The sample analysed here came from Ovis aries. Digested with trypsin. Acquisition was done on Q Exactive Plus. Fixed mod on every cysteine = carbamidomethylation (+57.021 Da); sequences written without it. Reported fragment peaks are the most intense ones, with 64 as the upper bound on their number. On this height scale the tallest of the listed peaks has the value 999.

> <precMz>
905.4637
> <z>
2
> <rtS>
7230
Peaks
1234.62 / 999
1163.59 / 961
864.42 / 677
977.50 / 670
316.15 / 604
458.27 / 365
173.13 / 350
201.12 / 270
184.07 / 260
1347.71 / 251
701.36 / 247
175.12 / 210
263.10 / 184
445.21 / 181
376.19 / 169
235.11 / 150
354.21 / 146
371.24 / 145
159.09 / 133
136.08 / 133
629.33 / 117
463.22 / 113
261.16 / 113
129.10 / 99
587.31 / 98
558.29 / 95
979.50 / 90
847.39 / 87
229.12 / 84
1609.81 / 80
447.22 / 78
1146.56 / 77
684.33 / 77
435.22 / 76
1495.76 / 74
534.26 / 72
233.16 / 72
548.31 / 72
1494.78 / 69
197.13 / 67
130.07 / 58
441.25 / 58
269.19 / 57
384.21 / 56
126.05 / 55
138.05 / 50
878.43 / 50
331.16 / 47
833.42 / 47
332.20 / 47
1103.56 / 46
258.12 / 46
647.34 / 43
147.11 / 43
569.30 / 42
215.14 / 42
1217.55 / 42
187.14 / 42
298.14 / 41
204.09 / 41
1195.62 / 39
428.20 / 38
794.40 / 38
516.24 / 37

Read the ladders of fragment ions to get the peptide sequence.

Charge 2+ and m/z 905.4637 put the neutral mass of the precursor at 1808.913 Da.

The y series is read from the C-terminus and starts from water plus a proton (19.018):
y1 175.12: +156.10 = R
y3 371.24: +196.12 = possibly P + V
y4 458.27: +87.03 = S
y5 587.31: +129.04 = E
y6 701.36: +114.05 = N
y7 864.42: +163.06 = Y
y8 977.50: +113.08 = L/I
y9 1163.59: +186.09 = W
y10 1234.62: +71.03 = A
y11 1347.71: +113.09 = L/I
y12 1494.78: +147.07 = F
y13 1609.81: +115.03 = D
From the last y ion up to MH+: 200.11 = possibly L/I + S, or T + V

From a start of one proton (1.007), the b ions read from the N-terminal end:
b2 201.12: +200.11 = possibly L/I + S, or T + V
b3 316.15: +115.03 = D
b4 463.22: +147.07 = F
b6 647.34: +184.12 = possibly A + L/I
b7 833.42: +186.08 = W

Combined: [200.11 Da]DFLAWLYNES[196.12 Da]R. These steps give only the mass of each gap. L = Leu or Ile.

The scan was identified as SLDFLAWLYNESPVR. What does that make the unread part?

SL accounts for the 200.11 gap (calc. 200.116).
PV accounts for the 196.12 gap (calc. 196.121).
Peptide mass: 1808.910 Da (calculated).

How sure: 99%
Fragment ions: 136.08 = imm(Y); 159.09 = imm(W); 173.13 = a2; 175.12 = y1; 197.13 = int(PV); 201.12 = b2; 229.12 = int(LD); 233.16 = int(FL-CO); 235.11 = int(DF-CO); 258.12 = int(AW); 261.16 = int(FL); 263.10 = int(DF); 298.14 = b3-H2O; 316.15 = b3; 332.20 = int(FLA); 354.21 = y3-NH3; 371.24 = y3; 376.19 = int(LDF); 435.22 = a4; 441.25 = y4-NH3; 445.21 = b4-H2O; 447.22 = int(DFLA); 458.27 = y4; 463.22 = b4; 558.29 = b5-H2O; 569.30 = y5-H2O; 587.31 = y5; 629.33 = b6-H2O; 647.34 = b6; 684.33 = y6-NH3; 701.36 = y6; 833.42 = b7; 847.39 = y7-NH3; 864.42 = y7; 977.50 = y8; 1146.56 = y9-NH3; 1163.59 = y9; 1234.62 = y10; 1347.71 = y11; 1494.78 = y12; 1609.81 = y13